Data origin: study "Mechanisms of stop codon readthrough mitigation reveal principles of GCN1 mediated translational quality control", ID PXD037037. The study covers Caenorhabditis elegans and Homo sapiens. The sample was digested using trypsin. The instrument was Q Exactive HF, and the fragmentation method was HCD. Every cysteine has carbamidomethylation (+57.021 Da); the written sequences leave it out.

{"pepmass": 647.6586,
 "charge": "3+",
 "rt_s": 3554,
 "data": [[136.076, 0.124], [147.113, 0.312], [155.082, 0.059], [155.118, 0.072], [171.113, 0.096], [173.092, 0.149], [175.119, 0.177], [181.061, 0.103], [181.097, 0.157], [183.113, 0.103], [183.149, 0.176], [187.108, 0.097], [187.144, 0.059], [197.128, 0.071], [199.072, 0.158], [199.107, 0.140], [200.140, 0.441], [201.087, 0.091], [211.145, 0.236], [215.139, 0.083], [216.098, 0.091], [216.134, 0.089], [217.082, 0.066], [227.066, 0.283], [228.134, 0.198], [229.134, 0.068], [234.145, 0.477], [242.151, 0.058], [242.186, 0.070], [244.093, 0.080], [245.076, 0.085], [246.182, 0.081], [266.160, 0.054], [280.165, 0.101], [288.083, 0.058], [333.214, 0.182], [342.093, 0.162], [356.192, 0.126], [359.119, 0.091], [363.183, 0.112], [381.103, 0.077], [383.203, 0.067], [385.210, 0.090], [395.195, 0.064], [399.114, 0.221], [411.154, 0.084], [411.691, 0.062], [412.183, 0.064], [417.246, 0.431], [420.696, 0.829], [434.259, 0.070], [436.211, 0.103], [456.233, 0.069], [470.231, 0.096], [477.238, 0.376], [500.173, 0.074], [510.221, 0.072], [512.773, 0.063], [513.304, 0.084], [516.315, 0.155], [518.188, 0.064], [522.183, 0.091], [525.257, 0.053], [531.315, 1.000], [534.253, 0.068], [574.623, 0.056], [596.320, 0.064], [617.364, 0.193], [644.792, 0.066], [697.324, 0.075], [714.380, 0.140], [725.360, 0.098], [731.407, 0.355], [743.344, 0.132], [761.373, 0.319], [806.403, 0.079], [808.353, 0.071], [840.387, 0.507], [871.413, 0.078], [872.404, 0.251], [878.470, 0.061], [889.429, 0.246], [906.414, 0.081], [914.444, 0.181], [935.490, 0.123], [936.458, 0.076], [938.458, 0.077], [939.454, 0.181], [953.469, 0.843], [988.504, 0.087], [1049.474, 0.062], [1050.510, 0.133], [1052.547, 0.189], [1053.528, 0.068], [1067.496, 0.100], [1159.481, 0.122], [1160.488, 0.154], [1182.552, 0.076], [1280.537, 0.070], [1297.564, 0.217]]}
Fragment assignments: y1 (147.113); y2 (234.145); y3 (333.214); y4 (434.259); y5 (531.315); y5²⁺ (266.160); y7 (761.373); y8 (889.429); y9 (988.504); y16²⁺ (914.444); b2 (211.145); b8 (953.469); b8²⁺ (477.238); b9 (1052.547); y2-H2O (216.134); y5-H2O (513.304); y8-H2O (871.413); y8-NH3 (872.404); y8-H2O²⁺ (436.211); b12-NH3²⁺ (697.324); a2 (183.149); int(NED) (359.119); int(PER) (383.203); int(PTVS) (385.210); int(PERVN) (596.320); int(PERVNE) (725.360)
Assignment: LPERVNEDVQDDPTVSK
Certainty: firm
Lower-ranked matches: -
Mods: none; Chemical formula: C81H133N23O32; Monoisotopic mass: 1939.9487 Da; Precursor mass error: +2.7 ppm; Share of listed intensity explained: 38%; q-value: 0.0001; From protein: Splicing factor 3B subunit 3 (teg-4, O44985); Neutral mass: 1939.954 Da; Order not shown by the fragments: E3-D8
Probably co-isolated: EDDGFNTVGNVK, 2+, precursor 647.80. Ions: b2 (245.076); y2 (246.182); y4 (417.246); y5 (516.315); y6 (617.364); y7 (731.407); y8 (878.470); y9 (935.490)